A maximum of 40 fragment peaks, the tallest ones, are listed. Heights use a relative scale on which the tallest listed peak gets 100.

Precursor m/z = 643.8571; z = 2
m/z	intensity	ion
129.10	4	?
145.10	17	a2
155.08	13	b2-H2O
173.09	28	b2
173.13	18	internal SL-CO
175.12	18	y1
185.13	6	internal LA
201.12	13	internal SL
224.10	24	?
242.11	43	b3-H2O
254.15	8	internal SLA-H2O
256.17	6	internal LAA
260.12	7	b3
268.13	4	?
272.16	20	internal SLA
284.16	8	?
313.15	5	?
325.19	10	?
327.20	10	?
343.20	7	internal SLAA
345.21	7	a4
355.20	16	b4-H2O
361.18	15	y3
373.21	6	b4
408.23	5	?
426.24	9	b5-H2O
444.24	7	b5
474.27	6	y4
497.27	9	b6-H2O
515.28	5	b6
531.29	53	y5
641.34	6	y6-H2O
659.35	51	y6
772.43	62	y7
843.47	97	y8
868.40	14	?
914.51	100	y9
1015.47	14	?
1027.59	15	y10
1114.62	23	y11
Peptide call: ATSLAALQGLGER
Confidence in the match: very strong
Modifications: none; Monoisotopic mass: 1285.6990 Da; Precursor error: +0.5 ppm; Matched intensity: 88%; Backbone bonds with an ion: 10 of 12; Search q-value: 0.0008; Protein match: Filensin (BFSP1, Q12934); Protein positions: 38-50; Protein's organism: Homo sapiens; Termini: one end was not made by the enzyme; Order not shown by the fragments: A1-T2, G11-E12

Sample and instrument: Sample organism: Homo sapiens. Sample conditions: material: lens fiber cells; extract: urea-insoluble fraction. Enzymatic digestion was performed using trypsin. Run on Q Exactive, fragmented with HCD.